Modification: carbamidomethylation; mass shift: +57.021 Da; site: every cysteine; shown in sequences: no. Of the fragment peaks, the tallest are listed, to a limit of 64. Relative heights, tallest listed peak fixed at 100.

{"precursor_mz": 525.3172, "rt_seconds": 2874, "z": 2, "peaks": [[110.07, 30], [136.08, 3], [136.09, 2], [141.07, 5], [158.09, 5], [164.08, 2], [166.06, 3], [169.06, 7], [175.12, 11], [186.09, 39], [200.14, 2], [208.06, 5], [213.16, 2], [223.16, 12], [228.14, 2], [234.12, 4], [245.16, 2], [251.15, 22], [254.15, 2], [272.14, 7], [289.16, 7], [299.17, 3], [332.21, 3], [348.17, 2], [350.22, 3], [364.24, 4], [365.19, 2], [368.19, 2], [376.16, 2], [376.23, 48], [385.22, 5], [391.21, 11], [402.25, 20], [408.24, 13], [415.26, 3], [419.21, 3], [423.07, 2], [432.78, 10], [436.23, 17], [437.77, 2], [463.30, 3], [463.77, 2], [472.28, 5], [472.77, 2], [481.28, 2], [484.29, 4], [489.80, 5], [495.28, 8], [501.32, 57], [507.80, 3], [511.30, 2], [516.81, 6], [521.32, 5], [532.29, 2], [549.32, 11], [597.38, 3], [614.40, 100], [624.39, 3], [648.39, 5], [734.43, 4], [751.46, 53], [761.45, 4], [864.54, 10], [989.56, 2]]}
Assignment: ANLHLVLNR 0.99
Modified residues: none; Calculated mass: 1048.6142 Da; Precursor error: +5.4 ppm; Explained intensity: 87%; Cleavages seen: 8 of 8; Protein match: E3 ubiquitin-protein ligase SMURF2 (SMURF2, Q9HAU4); Stretches of unproven order: none
Fragment ions: 110.07 imm H, 158.09 a(2), 169.06 b(2)-NH3, 175.12 y(1), 186.09 b(2), 200.14 NL-CO internal, 213.16 LV internal, 223.16 LH-CO internal, 228.14 NL internal, 251.15 LH internal, 272.14 y(2)-NH3, 289.16 y(2), 299.17 b(3), 350.22 HLV internal, 364.24 LHL internal, 365.19 NLH internal, 376.23 y(6)++, 385.22 y(3)-NH3, 402.25 y(3), 408.24 a(4), 419.21 b(4)-NH3, 432.78 y(7)++, 436.23 b(4), 463.30 LHLV internal, 481.28 y(8)-NH3++, 484.29 y(4)-NH3, 489.80 y(8)++, 501.32 y(4), 516.81 precursor-NH3++, 521.32 a(5), 532.29 b(5)-NH3, 549.32 b(5), 597.38 y(5)-NH3, 614.40 y(5), 648.39 b(6), 734.43 y(6)-NH3, 751.46 y(6), 864.54 y(7)

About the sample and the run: The sample material stems from Homo sapiens. Note that fragmentation was by HCD.